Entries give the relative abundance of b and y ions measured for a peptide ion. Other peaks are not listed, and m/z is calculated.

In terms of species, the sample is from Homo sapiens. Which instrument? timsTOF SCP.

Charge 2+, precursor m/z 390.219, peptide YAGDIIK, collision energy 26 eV
260.197   0.66 = y2
292.129   0.74 = b3
373.281   0.97 = y3
407.156   0.90 = b4
488.308   0.81 = y4
520.240   0.99 = b5
545.329   1.00 = y5
616.366   0.95 = y6
633.324   0.86 = b6

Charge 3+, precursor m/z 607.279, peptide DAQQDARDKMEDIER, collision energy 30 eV
315.130   0.58 = b3
417.246   0.88 = y3
460.729   0.60 = y7^2
514.741   0.57 = b9^2
518.242   0.31 = y8^2
532.273   0.58 = y4
558.215   0.43 = b5
580.262   0.63 = b10^2
596.293   0.62 = y9^2
631.812   0.37 = y10^2
644.783   0.40 = b11^2
661.315   0.69 = y5
689.325   0.68 = y11^2
753.354   0.57 = y12^2
758.838   1.00 = b13^2
785.354   0.32 = b7
792.356   0.23 = y6
817.384   0.41 = y13^2
900.381   0.37 = b8
920.451   0.42 = y7
1028.476   0.29 = b9

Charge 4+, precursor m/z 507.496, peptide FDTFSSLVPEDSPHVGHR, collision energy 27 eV
364.150   0.37 = b3
369.199   0.54 = y3
452.723   1.00 = y8^2
468.268   0.62 = y4
511.219   0.48 = b4
517.244   0.66 = y9^2
565.771   0.79 = y10^2
615.305   0.46 = y11^2
685.283   0.41 = b6
702.379   0.36 = y6
780.354   0.15 = b14^2
904.438   0.44 = y8

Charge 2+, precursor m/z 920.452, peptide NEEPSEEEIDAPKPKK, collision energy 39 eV
244.093   0.37 = b2
372.261   0.64 = y3
373.135   0.45 = b3
597.408   1.00 = y5
668.445   0.16 = y6
783.472   0.67 = y7
944.348   0.37 = b8
1057.432   0.55 = b9
1154.642   0.18 = y10

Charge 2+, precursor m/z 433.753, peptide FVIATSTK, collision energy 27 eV
335.193   0.08 = y3
436.240   0.29 = y4
507.277   0.35 = y5
620.361   1.00 = y6
719.430   0.12 = y7

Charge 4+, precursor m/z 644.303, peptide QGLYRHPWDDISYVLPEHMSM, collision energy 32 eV
422.688   0.93 = y7^2
505.190   0.35 = y4
634.232   0.17 = y5
634.794   0.62 = b10^2
691.336   0.59 = b11^2
731.285   0.41 = y6
734.852   0.57 = b12^2
755.395   0.66 = b6
816.384   0.60 = b13^2
865.918   1.00 = b14^2
943.438   0.61 = y8

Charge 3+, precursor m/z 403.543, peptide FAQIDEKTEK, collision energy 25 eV
347.171   0.85 = b3
377.203   0.62 = y3
505.298   0.70 = y4
531.277   0.68 = y9^2
634.341   0.40 = y5
749.368   0.62 = y6
862.452   1.00 = y7
990.510   0.18 = y8

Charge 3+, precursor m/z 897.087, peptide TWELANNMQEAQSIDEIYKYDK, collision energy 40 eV
262.140   0.47 = y2
288.134   0.69 = b2
417.177   0.96 = b3
425.203   0.51 = y3
530.261   0.41 = b4
553.298   0.41 = y4
601.298   0.49 = b5
637.319   0.45 = y10^2
701.348   0.62 = y11^2
715.341   0.47 = b6
716.361   0.46 = y5
736.867   0.70 = y12^2
801.388   1.00 = y13^2
829.384   0.30 = b7
829.445   0.35 = y6
865.418   0.19 = y14^2
930.938   0.31 = y15^2
958.488   0.48 = y7
960.424   0.29 = b8
987.959   0.78 = y16^2
1044.981   0.57 = y17^2
1073.515   0.48 = y8
1080.499   0.25 = y18^2
1137.041   0.81 = y19^2
1186.599   0.31 = y9
1201.563   0.63 = y20^2
1217.526   0.31 = b10
1273.631   0.12 = y10

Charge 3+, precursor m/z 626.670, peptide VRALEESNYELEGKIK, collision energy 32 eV
256.177   0.62 = b2
393.211   0.12 = b7^2
440.298   0.51 = b4
445.313   0.68 = y4
450.233   0.84 = b8^2
490.277   0.52 = y8^2
531.764   0.67 = b9^2
547.298   0.75 = y9^2
569.341   0.54 = b5
574.356   0.63 = y5
590.814   0.26 = y10^2
596.286   0.12 = b10^2
652.828   0.68 = b11^2
687.440   1.00 = y6
698.383   0.74 = b6
719.857   0.68 = y12^2
785.415   0.35 = b7
816.483   0.87 = y7
866.449   0.52 = b15^2
899.458   0.73 = b8
979.546   0.48 = y8
1062.521   0.35 = b9
1093.589   0.51 = y9

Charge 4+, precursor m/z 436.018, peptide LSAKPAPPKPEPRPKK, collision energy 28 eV
372.261   0.63 = y3
426.259   1.00 = y7^2
497.308   0.66 = b5
587.359   0.67 = y10^2
622.877   0.61 = y11^2
625.414   0.63 = y5
671.404   0.15 = y12^2
735.451   0.79 = y13^2
754.457   0.61 = y6
851.510   0.74 = y7
1116.641   0.06 = b11
1173.710   0.40 = y10

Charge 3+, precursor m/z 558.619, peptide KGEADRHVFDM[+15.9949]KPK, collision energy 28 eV
244.166   0.86 = y2
315.166   0.51 = b3
440.733   0.34 = y7^2
509.263   0.45 = y8^2
519.296   0.49 = y4
578.281   0.73 = b10^2
587.313   0.74 = y9^2
634.323   0.37 = y5
644.827   0.65 = y10^2
680.346   1.00 = y11^2
715.846   0.79 = b12^2
744.867   0.55 = y12^2
764.372   0.74 = b13^2
773.378   0.67 = y13^2
781.391   0.19 = y6
893.459   0.29 = b8